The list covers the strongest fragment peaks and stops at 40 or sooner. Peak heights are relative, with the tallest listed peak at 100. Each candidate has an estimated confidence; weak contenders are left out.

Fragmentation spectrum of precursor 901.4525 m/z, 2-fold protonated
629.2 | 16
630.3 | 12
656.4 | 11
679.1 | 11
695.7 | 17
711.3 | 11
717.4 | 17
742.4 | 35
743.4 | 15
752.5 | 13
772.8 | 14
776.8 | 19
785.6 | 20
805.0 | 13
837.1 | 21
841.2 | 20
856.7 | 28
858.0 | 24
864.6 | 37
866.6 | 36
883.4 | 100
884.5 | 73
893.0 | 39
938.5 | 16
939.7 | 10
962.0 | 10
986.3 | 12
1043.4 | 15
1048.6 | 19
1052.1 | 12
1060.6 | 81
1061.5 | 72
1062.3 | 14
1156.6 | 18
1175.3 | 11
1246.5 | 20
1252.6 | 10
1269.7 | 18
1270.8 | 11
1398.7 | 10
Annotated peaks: [(717.4, "y6"), (864.6, "y7 +F"), (1060.6, "y9 +PV"), (629.2, "b6"), (742.4, "b7 +L"), (938.5, "b9 +PV"), (1156.6, "b11 +FA"), (1269.7, "b12 +L"), (743.4, "b7 M+1"), (939.7, "b9 M+1"), (1270.8, "b12 M+1")]
What it could be:
- (fo)-VLGSEDLPVFALQDDR, probability 35%
- something else, probability 65%
Precursor neutral mass: 1800.890 Da

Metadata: In terms of species, the sample is from Arabidopsis thaliana. Digested with trypsin. Spectra from LTQ Orbitrap Velos. Low-resolution MS/MS; allow 0.5 m/z on fragment masses.